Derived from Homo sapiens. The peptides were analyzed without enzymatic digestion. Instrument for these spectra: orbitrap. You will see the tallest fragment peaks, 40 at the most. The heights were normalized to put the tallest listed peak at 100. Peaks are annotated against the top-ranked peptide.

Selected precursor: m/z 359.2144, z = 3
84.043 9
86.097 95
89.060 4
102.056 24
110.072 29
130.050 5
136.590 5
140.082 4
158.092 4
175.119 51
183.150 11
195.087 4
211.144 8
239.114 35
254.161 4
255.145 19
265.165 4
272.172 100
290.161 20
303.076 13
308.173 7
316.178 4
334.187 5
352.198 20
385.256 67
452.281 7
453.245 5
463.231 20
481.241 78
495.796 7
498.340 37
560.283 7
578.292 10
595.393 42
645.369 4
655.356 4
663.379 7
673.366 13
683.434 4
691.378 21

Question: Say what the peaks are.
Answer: 86.097 is imm(L/I); 102.056 is imm(E); 110.072 is imm(H); 136.590 is y2 2+; 158.092 is y1-NH3; 175.119 is y1; 183.150 is PL-CO internal; 211.144 is PL internal; 239.114 is b2; 254.161 is y2-H2O; 255.145 is y2-NH3; 272.172 is y2; 334.187 is b3-H2O; 352.198 is b3; 385.256 is y3; 453.245 is a4; 463.231 is b4-H2O; 481.241 is b4; 498.340 is y4; 560.283 is b5-H2O; 578.292 is b5; 595.393 is y5; 663.379 is a6; 673.366 is b6-H2O; 691.378 is b6

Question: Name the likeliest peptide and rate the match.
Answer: HTLEPLIPR
Probability correct: 0.99
Runners-up: nothing close

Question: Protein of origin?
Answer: Scaffold protein ILK (ILK, Q13418), residues 309 to 317.

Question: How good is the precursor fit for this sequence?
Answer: m/z (calc) = 359.2135; error = +2.6 ppm.

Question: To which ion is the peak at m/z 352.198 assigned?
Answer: The peak at m/z 352.198 is b3: the first 3 residues (HTL), charge 1+.